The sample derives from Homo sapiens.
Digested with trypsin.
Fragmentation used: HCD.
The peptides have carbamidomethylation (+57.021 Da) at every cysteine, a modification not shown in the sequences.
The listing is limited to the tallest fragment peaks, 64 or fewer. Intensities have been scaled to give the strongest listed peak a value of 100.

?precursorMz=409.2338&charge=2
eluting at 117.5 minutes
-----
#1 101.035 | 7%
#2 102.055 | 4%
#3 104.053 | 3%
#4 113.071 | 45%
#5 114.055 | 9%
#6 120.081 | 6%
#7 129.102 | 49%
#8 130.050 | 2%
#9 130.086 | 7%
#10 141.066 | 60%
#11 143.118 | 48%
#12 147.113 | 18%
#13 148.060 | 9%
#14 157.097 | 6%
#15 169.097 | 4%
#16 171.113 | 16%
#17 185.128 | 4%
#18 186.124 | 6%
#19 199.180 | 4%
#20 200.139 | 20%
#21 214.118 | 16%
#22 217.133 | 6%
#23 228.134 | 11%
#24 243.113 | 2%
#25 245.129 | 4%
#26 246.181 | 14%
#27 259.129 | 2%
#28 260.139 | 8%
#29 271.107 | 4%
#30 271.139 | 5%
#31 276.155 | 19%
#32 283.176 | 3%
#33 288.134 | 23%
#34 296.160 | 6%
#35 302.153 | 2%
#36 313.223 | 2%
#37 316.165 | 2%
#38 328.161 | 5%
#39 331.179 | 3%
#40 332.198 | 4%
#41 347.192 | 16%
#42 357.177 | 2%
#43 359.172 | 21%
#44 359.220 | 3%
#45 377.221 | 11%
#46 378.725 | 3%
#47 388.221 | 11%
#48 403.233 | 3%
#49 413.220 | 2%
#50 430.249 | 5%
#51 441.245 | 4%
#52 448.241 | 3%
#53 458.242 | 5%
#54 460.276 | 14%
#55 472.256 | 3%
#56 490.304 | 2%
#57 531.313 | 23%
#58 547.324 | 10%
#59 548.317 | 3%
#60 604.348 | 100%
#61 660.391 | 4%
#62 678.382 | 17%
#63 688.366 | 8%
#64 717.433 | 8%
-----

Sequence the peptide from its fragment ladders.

The neutral mass calculated from the precursor m/z 409.2338 and charge 2+ is 816.453 Da.

y ladder from the C-terminus, baseline water + proton = 19.018:
y1 147.113: +128.095 = K
y2 246.181: +99.068 = V
y3 377.221: +131.040 = M
y4 490.304: +113.083 = L/I
y5 547.324: +57.020 = G
y6 604.348: +57.024 = G
y7 717.433: +113.085 = L/I
The last y ion falls 100.03 short of MH+, which corresponds to G with the terminal +43.01

b ions in order from the N-terminus, measured from a proton (1.007):
b1 101.035: +100.028 = G with the terminal +43.01
b2 214.118: +113.083 = L/I
b3 271.139: +57.021 = G
b4 328.161: +57.022 = G
b5 441.245: +113.084 = L/I
Delta mass, final b ion to full peptide (MH+ minus water): 358.20 = residues not identified by this step

The assignment is [Carbamyl]-GLGGIMVK, and calculation gives its mass as 816.453 Da. The steps do not tell L from I, so the letters chosen there are not shown by the ladders.

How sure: 0.99
Annotated peaks: 101.035 = b1, 104.053 = M immonium, 129.102 = y1-H2O, 130.086 = y1-NH3, 147.113 = y1, 186.124 = a2, 214.118 = b2, 228.134 = int. LGG, 246.181 = y2, 271.139 = b3, 302.153 = int. GIM, 328.161 = b4, 359.172 = int. GGIM, 359.220 = y7^2, 377.221 = y3, 441.245 = b5, 490.304 = y4, 547.324 = y5, 604.348 = y6, 717.433 = y7